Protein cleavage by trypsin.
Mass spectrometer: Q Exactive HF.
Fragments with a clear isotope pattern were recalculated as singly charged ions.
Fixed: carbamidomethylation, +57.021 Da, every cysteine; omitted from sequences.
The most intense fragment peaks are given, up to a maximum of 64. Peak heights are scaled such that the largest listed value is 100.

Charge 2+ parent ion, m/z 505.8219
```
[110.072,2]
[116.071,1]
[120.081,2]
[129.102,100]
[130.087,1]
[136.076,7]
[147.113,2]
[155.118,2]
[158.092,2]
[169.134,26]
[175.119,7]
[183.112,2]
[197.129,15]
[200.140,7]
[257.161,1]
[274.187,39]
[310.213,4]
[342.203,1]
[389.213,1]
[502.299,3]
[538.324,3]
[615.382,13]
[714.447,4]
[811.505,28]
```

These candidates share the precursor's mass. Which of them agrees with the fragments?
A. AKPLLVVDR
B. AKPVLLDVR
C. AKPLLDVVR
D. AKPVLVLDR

Pick B, AKPVLLDVR.

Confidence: 98%
What each peak is: 158.092 y1-NH3, 175.119 y1, 183.112 b2-NH3, 200.140 b2, 257.161 y2-NH3, 274.187 y2, 310.213 internal PVL, 342.203 internal LLD, 389.213 y3, 502.299 y4, 538.324 internal PVLLD, 615.382 y5, 714.447 y6, 811.505 y7